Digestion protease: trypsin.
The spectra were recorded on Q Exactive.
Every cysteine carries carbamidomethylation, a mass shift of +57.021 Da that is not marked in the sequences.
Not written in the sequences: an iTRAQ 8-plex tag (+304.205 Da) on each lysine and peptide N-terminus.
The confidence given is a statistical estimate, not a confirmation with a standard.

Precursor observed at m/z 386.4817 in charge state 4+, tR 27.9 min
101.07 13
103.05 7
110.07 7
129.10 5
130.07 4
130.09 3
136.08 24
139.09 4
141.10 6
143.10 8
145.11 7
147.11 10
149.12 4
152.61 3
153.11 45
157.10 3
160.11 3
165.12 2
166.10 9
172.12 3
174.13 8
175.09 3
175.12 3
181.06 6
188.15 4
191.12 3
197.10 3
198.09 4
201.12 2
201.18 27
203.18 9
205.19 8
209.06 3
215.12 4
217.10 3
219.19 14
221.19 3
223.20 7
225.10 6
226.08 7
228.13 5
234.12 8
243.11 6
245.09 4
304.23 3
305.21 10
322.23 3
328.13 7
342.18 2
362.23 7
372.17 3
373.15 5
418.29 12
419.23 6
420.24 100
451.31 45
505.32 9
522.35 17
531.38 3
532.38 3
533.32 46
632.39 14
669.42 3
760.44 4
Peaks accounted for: b2 = 533.32, y1 = 451.31, y2 = 522.35, b3 = 632.39, imm Q = 101.07, whole tag = 305.21, a2 = 505.32, b4 = 760.44, y3 = 669.42, internal-VQN = 342.18
Matches:
  EVVQNFAK, probability 0.99
Modifications: only the fixed ones; Formula: C56[13C]14H115N17[15N]2O19; Calculated monoisotopic mass: 1541.9027 Da; Mass error: -3.2 ppm; Matched intensity: 27%; Backbone bonds with an ion: 6 of 7; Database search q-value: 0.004